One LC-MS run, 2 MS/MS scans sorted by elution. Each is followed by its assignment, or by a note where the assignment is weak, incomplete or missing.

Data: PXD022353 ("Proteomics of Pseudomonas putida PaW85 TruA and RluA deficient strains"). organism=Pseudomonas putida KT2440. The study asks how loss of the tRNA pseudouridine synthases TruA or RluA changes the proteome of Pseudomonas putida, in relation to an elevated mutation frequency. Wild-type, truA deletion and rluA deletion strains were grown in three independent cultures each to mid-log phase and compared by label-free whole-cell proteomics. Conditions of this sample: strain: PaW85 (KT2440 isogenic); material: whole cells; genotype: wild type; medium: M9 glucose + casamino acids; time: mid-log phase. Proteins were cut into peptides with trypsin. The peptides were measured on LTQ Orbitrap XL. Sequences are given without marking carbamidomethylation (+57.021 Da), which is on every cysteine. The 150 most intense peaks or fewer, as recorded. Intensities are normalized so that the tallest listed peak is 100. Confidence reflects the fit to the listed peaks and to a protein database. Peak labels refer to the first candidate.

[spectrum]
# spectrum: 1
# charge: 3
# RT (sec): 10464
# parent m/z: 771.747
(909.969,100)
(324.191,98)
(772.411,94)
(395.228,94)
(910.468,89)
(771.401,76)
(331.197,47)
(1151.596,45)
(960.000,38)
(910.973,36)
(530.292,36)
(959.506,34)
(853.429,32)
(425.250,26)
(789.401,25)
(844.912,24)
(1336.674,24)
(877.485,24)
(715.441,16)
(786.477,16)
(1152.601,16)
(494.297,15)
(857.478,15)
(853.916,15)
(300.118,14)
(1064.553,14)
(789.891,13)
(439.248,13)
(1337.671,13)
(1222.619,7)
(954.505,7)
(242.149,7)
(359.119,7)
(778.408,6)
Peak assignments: y11 = 1151.596; y13 = 1336.674; b8 = 877.485; y7 = 715.441; y8 = 786.477; y11 13C = 1152.601; y10 = 1064.553; b8 2+ = 439.248; y13 13C = 1337.671; y12 = 1222.619; internal AGI = 242.149; b7 = 778.408
Sequences that fit:
  NHKDVAIVVNASDYAGIVEGLK via the M+1 peak, probability 0.45
  NHKDVAIVVNASDYAGVLEGLK via the M+1 peak, probability 0.45

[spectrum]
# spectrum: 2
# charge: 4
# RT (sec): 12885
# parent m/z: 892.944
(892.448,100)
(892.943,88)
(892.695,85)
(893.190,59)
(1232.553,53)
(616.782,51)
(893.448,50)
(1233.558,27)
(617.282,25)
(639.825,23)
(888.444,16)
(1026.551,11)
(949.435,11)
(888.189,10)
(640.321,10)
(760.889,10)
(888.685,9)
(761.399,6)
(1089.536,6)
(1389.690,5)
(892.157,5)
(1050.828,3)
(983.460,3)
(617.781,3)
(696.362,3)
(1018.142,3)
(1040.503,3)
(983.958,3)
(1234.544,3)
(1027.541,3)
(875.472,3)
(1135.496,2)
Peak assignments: parent 4+ = 892.448; parent 4+ 13C2 = 892.943; parent 4+ 13C = 892.695; parent 4+ 13C3 = 893.190; b12 2+ = 639.825; parent-NH3 4+ 13C = 888.444; b10 = 1026.551; parent-NH3 4+ = 888.189; b12 2+ 13C = 640.321; b14 2+ = 760.889; b21 2+ = 1089.536; y12 = 1389.690; b19 2+ = 983.460; b13 2+ = 696.362; b19 2+ 13C = 983.958; y8 = 875.472
Sequences that fit:
  ADRADLVATLHDLEAGDDSIVFETHTQEVLASK via the M+2 peak, probability 0.60
  anything else, probability 0.40